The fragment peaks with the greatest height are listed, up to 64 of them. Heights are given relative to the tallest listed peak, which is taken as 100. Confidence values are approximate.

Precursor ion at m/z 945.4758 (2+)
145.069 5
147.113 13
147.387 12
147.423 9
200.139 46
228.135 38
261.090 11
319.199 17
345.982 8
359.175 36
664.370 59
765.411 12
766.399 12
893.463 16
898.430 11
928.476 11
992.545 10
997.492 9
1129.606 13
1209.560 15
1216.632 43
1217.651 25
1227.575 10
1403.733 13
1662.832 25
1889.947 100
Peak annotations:
y(1) +K	147.113
y(3) +TA	319.199
y(6) +PFT	664.370
y(7) +T	765.411
y(8) +Q	893.463
y(9) +V	992.545
y(10) +H	1129.606
y(11) +S	1216.632
y(14)^2 +ESV	766.399
y(15) +M	1662.832
b(2) +NL	228.135
b(3) +M	359.175
b(9)	997.492
b(11)-17	1209.560
a(2)	200.139
precursor	1889.947
int. ME	261.090
Putative peptide: NLMESVSHVQTPFTTAK
Confidence: very high, 99%
Other contenders: none found
Mods: none
Chemical formula: C82H132N22O27S
Monoisotopic mass: 1888.9353 Da
Mass error: +0.9 ppm
Bond coverage: 10 of 16
Residues whose order the peaks leave open: N1-L2, E4-V6, P12-T14, T15-A16

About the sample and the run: The study's record names Spodoptera frugiperda and Trichoplusia ni. Experimental condition: strain: High Five; material: cells; extract: tryptic peptides, high pH reversed-phase prefractionated; method: MaxQuant Andromeda peak list, HCD FTMS. Digestion protease: trypsin. Fragment m/z values are singly charged equivalents where a charge could be assigned, and as recorded otherwise.